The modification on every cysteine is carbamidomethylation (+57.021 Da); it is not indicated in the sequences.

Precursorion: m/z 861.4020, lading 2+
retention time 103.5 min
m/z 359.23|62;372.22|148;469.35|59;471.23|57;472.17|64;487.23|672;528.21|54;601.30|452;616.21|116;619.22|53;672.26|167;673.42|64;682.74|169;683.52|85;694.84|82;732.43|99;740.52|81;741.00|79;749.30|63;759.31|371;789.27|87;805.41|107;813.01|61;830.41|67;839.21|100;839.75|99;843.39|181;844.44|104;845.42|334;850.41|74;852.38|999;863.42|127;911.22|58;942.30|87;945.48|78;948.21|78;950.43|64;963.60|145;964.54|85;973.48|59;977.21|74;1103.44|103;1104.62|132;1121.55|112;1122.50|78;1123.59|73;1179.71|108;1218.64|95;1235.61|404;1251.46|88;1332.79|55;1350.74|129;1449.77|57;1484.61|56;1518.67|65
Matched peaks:
mz,ion
487.23,y5+
601.30,y6+ +N
672.26,y7+ +A
759.31,y8+ +S
973.48,y10+ +IT
1104.62,y11+ +M
1251.46,y12+ +F
741.00,y14++ +ND
471.23,b5+
749.30,b7+ +FM
963.60,b9+ +IT
1121.55,b11+ +SA
1235.61,b12+ +N
1332.79,b13+ +P
1518.67,b15+ +GE
372.22,y4-H2O+
469.35,y5-H2O+
843.39,y9-NH3+
732.43,b7-NH3+
845.42,b8-NH3+
945.48,b9-H2O+
1103.44,b11-H2O+
1218.64,b12-NH3+
852.38,precursor-H2O++
673.42,y7+ 13C
964.54,b9+ 13C
1122.50,b11+ 13C
Interpretation: LGANDFMITSANPGEGK
Conf.: very strong
Calculated monoisotopic mass: 1720.8090 Da
Mass error: -11.4 ppm
Cleavages seen: 10 of 16
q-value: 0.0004

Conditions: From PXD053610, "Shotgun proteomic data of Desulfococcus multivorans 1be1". In terms of species, the sample is from Desulfococcus multivorans DSM 2059. Recorded for this sample: strain: 1be1 (DSM 2059); material: cells; extract: whole-cell lysate, tryptic digest (soluble proteins, shotgun). Cleaved with trypsin. Data were collected on Bruker Daltonics amaZon series. Fragment masses are of low resolution, good to about 0.5 m/z.